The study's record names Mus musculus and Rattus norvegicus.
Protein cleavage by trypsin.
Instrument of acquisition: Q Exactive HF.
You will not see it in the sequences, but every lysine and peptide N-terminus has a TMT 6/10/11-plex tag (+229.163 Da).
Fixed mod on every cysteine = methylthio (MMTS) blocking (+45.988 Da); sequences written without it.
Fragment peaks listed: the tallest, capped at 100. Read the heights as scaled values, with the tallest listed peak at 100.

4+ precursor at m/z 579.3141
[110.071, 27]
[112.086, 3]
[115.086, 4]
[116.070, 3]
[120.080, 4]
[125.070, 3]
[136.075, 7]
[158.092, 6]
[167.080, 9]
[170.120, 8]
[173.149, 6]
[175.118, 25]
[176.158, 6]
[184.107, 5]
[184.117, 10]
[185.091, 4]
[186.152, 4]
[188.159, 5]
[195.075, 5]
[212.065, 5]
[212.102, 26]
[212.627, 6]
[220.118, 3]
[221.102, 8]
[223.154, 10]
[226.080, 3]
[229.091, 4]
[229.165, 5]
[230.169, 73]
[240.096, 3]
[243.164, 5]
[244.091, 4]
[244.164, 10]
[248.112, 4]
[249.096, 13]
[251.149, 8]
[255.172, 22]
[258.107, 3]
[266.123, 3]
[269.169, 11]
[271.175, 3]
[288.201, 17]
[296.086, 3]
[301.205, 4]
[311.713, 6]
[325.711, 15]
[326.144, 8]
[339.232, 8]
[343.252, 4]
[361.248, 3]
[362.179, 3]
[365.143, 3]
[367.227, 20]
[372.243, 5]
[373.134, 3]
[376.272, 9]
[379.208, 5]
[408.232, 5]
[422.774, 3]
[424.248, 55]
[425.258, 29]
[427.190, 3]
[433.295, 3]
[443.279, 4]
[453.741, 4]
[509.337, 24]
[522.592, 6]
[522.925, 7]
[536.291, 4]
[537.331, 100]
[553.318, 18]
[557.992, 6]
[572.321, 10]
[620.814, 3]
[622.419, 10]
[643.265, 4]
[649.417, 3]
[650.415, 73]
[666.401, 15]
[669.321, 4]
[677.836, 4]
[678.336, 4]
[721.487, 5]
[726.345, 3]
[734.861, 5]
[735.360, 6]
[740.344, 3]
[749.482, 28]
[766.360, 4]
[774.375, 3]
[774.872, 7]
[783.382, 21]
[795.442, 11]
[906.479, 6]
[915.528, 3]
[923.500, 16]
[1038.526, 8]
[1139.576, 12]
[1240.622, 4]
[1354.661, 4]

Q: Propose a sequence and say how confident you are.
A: {"HGLLVPNNTTDQELQHIR": 0.99}

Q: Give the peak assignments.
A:
| m/z | ion |
|---|---|
| 110.071 | immonium H |
| 112.086 | immonium R-NH3 |
| 158.092 | y1-NH3 |
| 175.118 | y1 |
| 184.107 | int(PN-CO) |
| 184.117 | b1++ |
| 212.102 | int(PN) |
| 212.627 | b2++ |
| 223.154 | int(HI-CO) |
| 229.091 | int(NN) |
| 230.169 | cleaved tag |
| 240.096 | int(QE-H2O) |
| 244.091 | int(DQ) |
| 251.149 | int(HI) |
| 258.107 | int(QE) |
| 266.123 | int(QH) |
| 269.169 | b3++ |
| 271.175 | y2-NH3 |
| 288.201 | y2 |
| 325.711 | b4++ |
| 326.144 | int(PNN) |
| 339.232 | a1 |
| 367.227 | b1 |
| 373.134 | int(DQE) |
| 379.208 | int(LQH) |
| 408.232 | y3-NH3 |
| 424.248 | b2 |
| 425.258 | y3 |
| 427.190 | int(PNNT) |
| 453.741 | y7-NH3++ |
| 509.337 | a3 |
| 522.592 | y13+++ |
| 522.925 | y13+++ 13C |
| 536.291 | y4-NH3 |
| 537.331 | b3 |
| 553.318 | y4 |
| 620.814 | y10++ |
| 622.419 | a4 |
| 643.265 | int(PNNTTD) |
| 650.415 | b4 |
| 666.401 | y5 |
| 669.321 | y11-NH3++ |
| 677.836 | y11++ |
| 678.336 | y11++ 13C |
| 721.487 | a5 |
| 726.345 | y12-NH3++ |
| 734.861 | y12++ |
| 735.360 | y12++ 13C |
| 749.482 | b5 |
| 774.375 | y13-H2O++ |
| 774.872 | y13-NH3++ |
| 783.382 | y13++ |
| 795.442 | y6 |
| 906.479 | y7-NH3 |
| 923.500 | y7 |
| 1038.526 | y8 |
| 1139.576 | y9 |
| 1240.622 | y10 |
| 1354.661 | y11 |

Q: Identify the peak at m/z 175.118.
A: At m/z 175.118: y1, corresponding to the last residue (R), charge 1+.